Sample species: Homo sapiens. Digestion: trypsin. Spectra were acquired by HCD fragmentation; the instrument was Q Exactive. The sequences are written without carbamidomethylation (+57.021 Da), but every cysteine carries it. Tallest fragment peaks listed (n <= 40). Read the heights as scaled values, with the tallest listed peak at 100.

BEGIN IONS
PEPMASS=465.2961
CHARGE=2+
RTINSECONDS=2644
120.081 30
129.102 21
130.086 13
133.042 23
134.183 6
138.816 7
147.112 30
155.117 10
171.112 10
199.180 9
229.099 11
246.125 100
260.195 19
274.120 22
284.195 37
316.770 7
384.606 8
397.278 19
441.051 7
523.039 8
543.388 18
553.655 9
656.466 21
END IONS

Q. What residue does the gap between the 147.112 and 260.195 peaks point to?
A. Between the peaks lies a gap of 113.083, matching leucine or isoleucine (L/I), for which the residue mass is 113.084.

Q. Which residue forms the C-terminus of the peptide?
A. K = lysine.

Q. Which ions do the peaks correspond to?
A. y1-H2O at 129.102, y1-NH3 at 130.086, a1 at 133.042, y1 at 147.112, int. IG at 171.112, a2 at 246.125, y2 at 260.195, b2 at 274.120, int. LIG at 284.195, int. LIGI at 397.278, y5 at 543.388, y6 at 656.466

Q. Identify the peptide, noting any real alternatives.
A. CLIGIIIK
Confidence: 98%